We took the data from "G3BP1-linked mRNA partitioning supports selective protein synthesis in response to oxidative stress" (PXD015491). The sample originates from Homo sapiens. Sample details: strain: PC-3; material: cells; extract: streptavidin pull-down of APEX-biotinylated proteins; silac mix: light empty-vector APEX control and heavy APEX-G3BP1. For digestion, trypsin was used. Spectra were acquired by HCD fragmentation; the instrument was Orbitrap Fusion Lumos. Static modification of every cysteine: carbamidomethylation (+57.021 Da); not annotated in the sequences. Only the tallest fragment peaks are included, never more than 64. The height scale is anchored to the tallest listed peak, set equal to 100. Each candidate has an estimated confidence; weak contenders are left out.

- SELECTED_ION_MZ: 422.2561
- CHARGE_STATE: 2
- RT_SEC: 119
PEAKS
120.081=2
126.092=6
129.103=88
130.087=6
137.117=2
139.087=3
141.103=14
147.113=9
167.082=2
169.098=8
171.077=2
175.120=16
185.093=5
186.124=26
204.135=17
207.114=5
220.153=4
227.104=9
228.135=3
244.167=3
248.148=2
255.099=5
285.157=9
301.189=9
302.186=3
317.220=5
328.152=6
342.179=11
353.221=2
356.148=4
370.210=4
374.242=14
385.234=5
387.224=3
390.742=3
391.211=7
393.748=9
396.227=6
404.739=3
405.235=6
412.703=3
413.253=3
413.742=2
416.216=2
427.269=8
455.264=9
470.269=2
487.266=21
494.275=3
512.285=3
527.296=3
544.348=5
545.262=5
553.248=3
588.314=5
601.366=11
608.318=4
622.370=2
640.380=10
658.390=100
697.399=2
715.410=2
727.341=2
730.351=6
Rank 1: KNTKAPGK
Est. probability: 0.80
Measured neutral mass: 842.498 Da
Peak annotations:
- y1-H2O+, 129.103
- y1-NH3+, 130.087
- y1+, 147.113
- y2-H2O+, 186.124
- y2+, 204.135
- b4-NH3++, 228.135
- y3+, 301.189
- precursor-H2O++, 413.253
- precursor-NH3++, 413.742
- b4-NH3+, 455.264
- y6+, 601.366
- b6-H2O+, 622.370
- b6+, 640.380
- b7+, 697.399
- y7+, 715.410